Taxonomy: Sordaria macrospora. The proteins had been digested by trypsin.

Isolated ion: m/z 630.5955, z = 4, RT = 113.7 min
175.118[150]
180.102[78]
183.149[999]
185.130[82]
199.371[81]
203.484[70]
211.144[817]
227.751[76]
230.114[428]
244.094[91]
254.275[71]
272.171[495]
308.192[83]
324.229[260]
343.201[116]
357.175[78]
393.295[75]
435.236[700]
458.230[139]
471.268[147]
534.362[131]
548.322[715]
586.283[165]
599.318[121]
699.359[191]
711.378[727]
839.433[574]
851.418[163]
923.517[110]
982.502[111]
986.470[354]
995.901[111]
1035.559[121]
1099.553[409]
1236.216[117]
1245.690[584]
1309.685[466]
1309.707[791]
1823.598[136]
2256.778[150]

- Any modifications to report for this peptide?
  Yes. What should be reported: oxidation on M16.

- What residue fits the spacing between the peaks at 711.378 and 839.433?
  It works out to 128.055, which fits glutamine (Q) (residue mass 128.059).

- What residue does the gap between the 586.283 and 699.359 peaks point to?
  The gap equals 113.076 and corresponds to leucine or isoleucine (L/I), which has a residue mass of 113.084.

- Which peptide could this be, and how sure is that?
  SAALDQLSTLPLPLLM[Oxidation]QYIYPR - 99%

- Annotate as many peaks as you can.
  m/z 175.12: y1
m/z 183.15: int. LP-CO
m/z 185.13: int. AL
m/z 211.14: int. LP
m/z 230.11: b3
m/z 244.09: int. DQ
m/z 272.17: y2
m/z 324.23: int. LPL
m/z 343.20: b4
m/z 357.18: int. LDQ
m/z 435.24: y3
m/z 458.23: b5
m/z 534.36: int. PLPLL
m/z 548.32: y4
m/z 586.28: b6
m/z 599.32: int. PLLM[Oxidation]Q
m/z 699.36: b7
m/z 711.38: y5
m/z 839.43: y6
m/z 982.50: b10-H2O
m/z 986.47: y7
m/z 1035.56: y8-CH4SO
m/z 1099.55: y8
m/z 1309.71: y10

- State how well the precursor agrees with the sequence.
  The calculated value is m/z 630.5949, and the resulting error is +0.9 ppm.

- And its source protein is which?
  Protein transport protein SEC24 (SMACR_03493, A0A8S8ZGI0), residues 766 to 787.